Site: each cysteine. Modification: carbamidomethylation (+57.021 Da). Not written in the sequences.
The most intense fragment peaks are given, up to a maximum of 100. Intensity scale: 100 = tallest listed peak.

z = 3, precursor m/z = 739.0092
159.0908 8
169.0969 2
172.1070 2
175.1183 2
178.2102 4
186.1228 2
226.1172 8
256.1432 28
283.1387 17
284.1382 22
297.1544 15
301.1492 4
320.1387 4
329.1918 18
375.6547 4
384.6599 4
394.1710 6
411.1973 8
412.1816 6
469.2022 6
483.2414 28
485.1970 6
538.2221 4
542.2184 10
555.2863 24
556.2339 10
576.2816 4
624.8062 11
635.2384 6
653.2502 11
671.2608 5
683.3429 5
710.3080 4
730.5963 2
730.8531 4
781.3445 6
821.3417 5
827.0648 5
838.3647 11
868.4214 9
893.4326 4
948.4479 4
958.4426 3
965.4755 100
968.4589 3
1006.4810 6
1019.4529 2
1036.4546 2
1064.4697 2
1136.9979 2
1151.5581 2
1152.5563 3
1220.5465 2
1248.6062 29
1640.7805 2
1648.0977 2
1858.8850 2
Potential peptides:
1) [Acetyl]-SGPQGSDPAQPWPGQQPEPGR, 0.99
Error: -1.5 ppm; Bonds covered: 12 of 20; Measured neutral mass: 2214.006 Da
Explained peaks:
159.0908: imm. W
169.0969: int PA
175.1183: y(1)
226.1172: int PQ
256.1432: int PW-CO
283.1387: int GPQ
284.1382: int PW
297.1544: int PAQ
329.1918: y(3)
394.1710: b(4)-H2O
411.1973: int PGQQ
412.1816: b(4)
469.2022: b(5)
483.2414: y(9)^2
485.1970: int PQGSD
538.2221: b(6)-H2O
555.2863: y(5)
556.2339: b(6)
576.2816: y(10)^2
624.8062: y(11)^2
653.2502: b(7)-H2O
671.2608: b(7)
683.3429: y(6)
821.3417: b(9)-H2O
868.4214: y(8)
948.4479: y(9)-NH3
965.4755: y(9)
1064.4697: b(11)
1151.5581: y(10)
1152.5563: y(10) M+1
1248.6062: y(11)

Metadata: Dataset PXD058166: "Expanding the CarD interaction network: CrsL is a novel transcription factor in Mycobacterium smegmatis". Biological source: Mycolicibacterium smegmatis. The sample: material: cells; genotype: ApeB-FLAG; treatment: anhydrotetracycline induction; dose: 10 ng/mL anhydrotetracycline; time: stationary phase (24 h); medium: Middlebrook 7H9 with 0.2% glycerol and 0.05% Tween 80; extract: anti-FLAG immunoprecipitation eluate. Peptides were generated by digestion with trypsin. Spectra were recorded on Orbitrap Fusion Lumos using HCD fragmentation.